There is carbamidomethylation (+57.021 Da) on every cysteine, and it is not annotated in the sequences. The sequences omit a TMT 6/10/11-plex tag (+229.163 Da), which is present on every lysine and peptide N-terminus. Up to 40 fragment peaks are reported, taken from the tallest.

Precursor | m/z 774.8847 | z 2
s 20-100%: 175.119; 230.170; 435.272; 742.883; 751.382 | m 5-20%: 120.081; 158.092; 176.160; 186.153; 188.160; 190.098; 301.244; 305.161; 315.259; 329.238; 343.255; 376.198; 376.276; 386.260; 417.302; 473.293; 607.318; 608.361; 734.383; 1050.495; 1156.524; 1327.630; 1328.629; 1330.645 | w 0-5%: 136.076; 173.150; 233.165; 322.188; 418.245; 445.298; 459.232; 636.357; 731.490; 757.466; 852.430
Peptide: VGSYDTM[Oxidation]DLFR (prob. 99%)
PTMs: oxidation on M7
Monoisotopic mass: 1547.7493 Da
Precursor mass error: +3.6 ppm
Bond coverage: 9 of 10
From protein: Superkiller complex protein 3 (Skic3, F8VPK0)
Position in protein: 908-918
Labelled peaks: 175.119 -> y1, 322.188 -> y2, 435.272 -> y3, 329.238 -> b1, 386.260 -> b2, 473.293 -> b3, 636.357 -> b4, 751.382 -> b5, 852.430 -> b6, 158.092 -> y1-NH3, 305.161 -> y2-NH3, 418.245 -> y3-NH3, 734.383 -> y6-CH4SO, 1156.524 -> y10-CH4SO, 1050.495 -> b8-CH4SO, 301.244 -> a1, 445.298 -> a3, 608.361 -> a4, 742.883 -> parent-CH4SO^2, 120.081 -> imm. F, 136.076 -> imm. Y, 230.170 -> whole tag

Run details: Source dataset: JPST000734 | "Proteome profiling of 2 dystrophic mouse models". Derived from Mus musculus. Sample conditions: strain: C57BL/6 background; material: tibialis anterior muscle; health: mixed: healthy and Duchenne muscular dystrophy models; time: 80 weeks of age; multiplexed genotypes: wild type, mdx, mdx52 (3 mice each); fraction: IEF fraction 26. Protein digestion was performed with trypsin. Acquisition details: instrument Q Exactive, fragmentation HCD.